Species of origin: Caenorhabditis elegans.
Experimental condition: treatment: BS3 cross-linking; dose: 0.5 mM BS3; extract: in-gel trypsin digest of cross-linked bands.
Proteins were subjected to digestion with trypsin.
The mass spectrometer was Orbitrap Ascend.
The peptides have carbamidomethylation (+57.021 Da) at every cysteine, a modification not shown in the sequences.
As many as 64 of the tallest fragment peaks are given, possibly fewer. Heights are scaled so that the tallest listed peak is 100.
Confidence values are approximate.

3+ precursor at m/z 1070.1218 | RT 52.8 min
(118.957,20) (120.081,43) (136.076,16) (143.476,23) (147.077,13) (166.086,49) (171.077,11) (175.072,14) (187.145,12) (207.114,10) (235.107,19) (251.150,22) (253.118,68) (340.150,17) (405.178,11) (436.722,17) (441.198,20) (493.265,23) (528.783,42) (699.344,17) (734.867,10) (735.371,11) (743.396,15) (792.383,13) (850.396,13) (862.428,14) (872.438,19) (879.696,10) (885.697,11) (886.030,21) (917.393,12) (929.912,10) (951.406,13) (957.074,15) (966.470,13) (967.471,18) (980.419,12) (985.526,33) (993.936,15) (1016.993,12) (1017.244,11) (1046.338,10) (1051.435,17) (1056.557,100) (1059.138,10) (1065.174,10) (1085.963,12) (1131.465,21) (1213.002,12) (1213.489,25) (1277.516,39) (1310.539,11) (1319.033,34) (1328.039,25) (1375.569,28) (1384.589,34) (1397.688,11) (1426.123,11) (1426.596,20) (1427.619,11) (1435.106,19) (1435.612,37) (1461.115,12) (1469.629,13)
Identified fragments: 166.086: y1 | 253.118: y2 | 340.150: y3 | 441.198: y4 | 251.150: b2 | 743.396: b6 | 872.438: b7 | 436.722: b7^2 | 985.526: b8 | 493.265: b8^2 | 1056.557: b9 | 528.783: b9^2 | 1397.688: b12 | 699.344: b12^2 | 734.867: b13^2 | 792.383: b14^2 | 929.912: b16^2 | 993.936: b17^2 | 1131.465: b19^2 | 1213.002: b20^2 | 1277.516: b21^2 | 1328.039: b22^2 | 1384.589: b23^2 | 1435.106: b24^2 | 235.107: y2-H2O | 1319.033: b22-H2O^2 | 1375.569: b23-H2O^2 | 1426.596: b24-NH3^2 | 1469.629: b25-H2O^2 | 147.077: int(SS-CO) | 175.072: int(SS) | 120.081: imm. F | 136.076: imm. Y | 735.371: b13^2 13C | 1435.612: b24^2 13C
Suggested sequence: LHQNLHELAPEDADDCQDCYETLTSSF
Confidence: 0.99
Lower-ranked matches: -
Chemical formula: C134H198N36O52S2
Theoretical neutral mass: 3207.3397 Da
Precursor error: +1.2 ppm
Bond coverage: 18 of 26
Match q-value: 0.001
Protein match: Zinc finger protein sdc-3 (sdc-3, P34706)
Protein positions: 2104-2130
Measured neutral mass: 3207.344 Da
Specificity: one end was not made by the enzyme
Order not fixed by the main ion series: L1-H2, Q3-H6, P10-D12, D15-C16, D18-C19